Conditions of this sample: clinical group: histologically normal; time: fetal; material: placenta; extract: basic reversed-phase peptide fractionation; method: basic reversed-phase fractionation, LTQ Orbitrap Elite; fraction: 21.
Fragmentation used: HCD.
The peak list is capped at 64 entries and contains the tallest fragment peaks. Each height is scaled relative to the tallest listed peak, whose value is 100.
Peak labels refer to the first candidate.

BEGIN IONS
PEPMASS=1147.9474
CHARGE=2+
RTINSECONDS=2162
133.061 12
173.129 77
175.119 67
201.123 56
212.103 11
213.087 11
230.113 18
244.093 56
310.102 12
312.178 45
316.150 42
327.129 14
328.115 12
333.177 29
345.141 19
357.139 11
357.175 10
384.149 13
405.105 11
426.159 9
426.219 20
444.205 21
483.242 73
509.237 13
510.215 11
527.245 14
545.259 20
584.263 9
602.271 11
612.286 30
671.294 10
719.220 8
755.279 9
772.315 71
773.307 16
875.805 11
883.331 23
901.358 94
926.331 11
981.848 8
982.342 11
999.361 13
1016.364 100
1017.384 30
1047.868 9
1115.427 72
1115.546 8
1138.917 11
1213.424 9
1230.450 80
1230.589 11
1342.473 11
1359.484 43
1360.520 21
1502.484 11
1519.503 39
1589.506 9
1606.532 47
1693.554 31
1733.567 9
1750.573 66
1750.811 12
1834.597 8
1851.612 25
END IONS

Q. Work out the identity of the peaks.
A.
* 901.358 = y7
* 173.129 = a2
* 483.242 = y4
* 772.315 = y6
* 175.119 = y1
* 244.093 = internal DQ
* 201.123 = b2
* 312.178 = y2
* 316.150 = b3
* 612.286 = y5
* 444.205 = b4
* 545.259 = b5
* 426.219 = y3
* 345.141 = internal DQT
* 230.113 = internal QT
* 527.245 = b5-H2O
* 327.129 = internal DQT-H2O
* 999.361 = y8-NH3
* 405.105 = internal C[+57.0215]ED
* 212.103 = internal QT-H2O
* 671.294 = b7-H2O
* 357.175 = internal LDQ
* 584.263 = b6-H2O

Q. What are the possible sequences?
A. SLDQTGSSC[+57.0215]EDVDEC[+57.0215]EGNHR [confident]